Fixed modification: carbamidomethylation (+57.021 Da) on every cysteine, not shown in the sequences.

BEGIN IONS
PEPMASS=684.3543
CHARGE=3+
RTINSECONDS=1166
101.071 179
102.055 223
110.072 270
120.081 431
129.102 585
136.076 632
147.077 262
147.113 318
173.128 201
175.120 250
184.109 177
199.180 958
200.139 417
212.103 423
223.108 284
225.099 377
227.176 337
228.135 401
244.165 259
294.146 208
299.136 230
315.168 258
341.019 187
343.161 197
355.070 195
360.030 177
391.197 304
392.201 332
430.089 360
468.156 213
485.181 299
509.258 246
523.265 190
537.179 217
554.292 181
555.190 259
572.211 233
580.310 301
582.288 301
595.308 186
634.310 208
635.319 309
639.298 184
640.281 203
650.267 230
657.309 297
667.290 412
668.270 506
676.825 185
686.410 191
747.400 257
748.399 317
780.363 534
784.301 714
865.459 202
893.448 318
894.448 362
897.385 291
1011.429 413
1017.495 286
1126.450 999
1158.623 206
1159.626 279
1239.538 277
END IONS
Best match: HQSVAAEGLPNSLLNSQTGK, probability 0.90
Modifications: none; Elemental formula: C86H143N27O31; Monoisotopic mass: 2050.0443 Da; Error: -1.6 ppm; Bond coverage: 6 of 19; Organism: Saccharomyces cerevisiae; Neutral mass: 2050.041 Da; Residues the ladder does not order: H1-A5, A6-G8, P10-L13, N15-G19
Marked peaks: [(129.102, "y1-H2O"), (780.363, "b8"), (894.448, "b9 13C"), (147.113, "y1"), (893.448, "b9"), (1159.626, "y11 13C"), (110.072, "imm. H"), (747.400, "y7"), (102.055, "imm. E"), (634.310, "y6"), (1158.623, "y11"), (865.459, "a9"), (523.265, "b5"), (101.071, "imm. Q")]

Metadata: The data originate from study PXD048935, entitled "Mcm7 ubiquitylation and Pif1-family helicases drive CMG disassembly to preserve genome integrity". Biological source: Saccharomyces cerevisiae. Experimental condition: strain: W303 background; material: cell extract immunoprecipitate; time: mid S-phase; extract: IgG immunoprecipitation, gel lane cut into 40 slices. Digestion protease: trypsin. The mass spectrometer was Orbitrap Exploris 480.